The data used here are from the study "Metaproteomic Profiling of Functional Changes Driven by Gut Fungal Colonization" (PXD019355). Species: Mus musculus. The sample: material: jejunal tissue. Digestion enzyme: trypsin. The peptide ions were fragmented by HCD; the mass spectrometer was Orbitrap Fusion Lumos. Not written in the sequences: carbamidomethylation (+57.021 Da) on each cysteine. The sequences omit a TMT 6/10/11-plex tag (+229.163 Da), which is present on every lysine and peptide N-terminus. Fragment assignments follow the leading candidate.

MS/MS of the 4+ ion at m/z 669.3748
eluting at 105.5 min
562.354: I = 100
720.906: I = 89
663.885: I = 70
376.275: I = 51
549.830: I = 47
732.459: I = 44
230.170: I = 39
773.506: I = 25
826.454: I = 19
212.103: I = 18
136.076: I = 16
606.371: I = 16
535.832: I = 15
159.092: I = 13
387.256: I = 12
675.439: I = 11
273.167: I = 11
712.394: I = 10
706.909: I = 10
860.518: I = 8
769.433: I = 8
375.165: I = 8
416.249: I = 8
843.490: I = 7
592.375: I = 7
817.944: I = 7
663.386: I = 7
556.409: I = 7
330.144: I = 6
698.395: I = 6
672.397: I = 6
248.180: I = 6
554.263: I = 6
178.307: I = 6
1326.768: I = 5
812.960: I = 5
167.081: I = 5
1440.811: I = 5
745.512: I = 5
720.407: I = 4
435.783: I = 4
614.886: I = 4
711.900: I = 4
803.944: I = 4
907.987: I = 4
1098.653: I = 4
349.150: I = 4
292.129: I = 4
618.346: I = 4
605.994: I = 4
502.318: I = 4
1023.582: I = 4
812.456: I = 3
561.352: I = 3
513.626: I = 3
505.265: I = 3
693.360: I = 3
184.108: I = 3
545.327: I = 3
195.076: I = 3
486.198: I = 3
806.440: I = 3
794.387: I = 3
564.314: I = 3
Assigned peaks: y1 +K 376.28 | y2 +W 562.35 | y3 +I 675.44 | y4 +G 732.46 | y5 +Q 860.52 | y6 +Y 1023.58 | b1 +W 416.25 | b2 +K 773.51 | b2 2+ 387.26 | b3 2+ +P 435.78 | b5 +PM 1098.65 | b5 2+ 549.83 | b6 2+ +I 606.37 | b7 +D 1326.77 | b7 2+ 663.89 | b8 +N 1440.81 | b8 2+ 720.91 | b9 2+ +P 769.43 | b10 2+ +N 826.45 | b11 2+ +Y 907.99 | y2-NH3 545.33 | y2-NH3 2+ 273.17 | y5-NH3 843.49 | b8-H2O 2+ 711.90 | b8-NH3 2+ 712.39 | b10-NH3 2+ 817.94 | a2 745.51 | internal NP-CO 184.11 | internal NP 212.10 | internal YQ 292.13 | internal YQG 349.15 | internal PNY 375.17 | internal PPMID 554.26 | immonium Y 136.08 | immonium W 159.09 | tag ion 230.17
Sequences that fit:
#1 WKPPMIDNPNYQGIWK	0.99
Modifications: only the fixed ones
Mass error: -0.3 ppm
Backbone bonds with an ion: 14 of 15
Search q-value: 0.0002
Organism: Mus musculus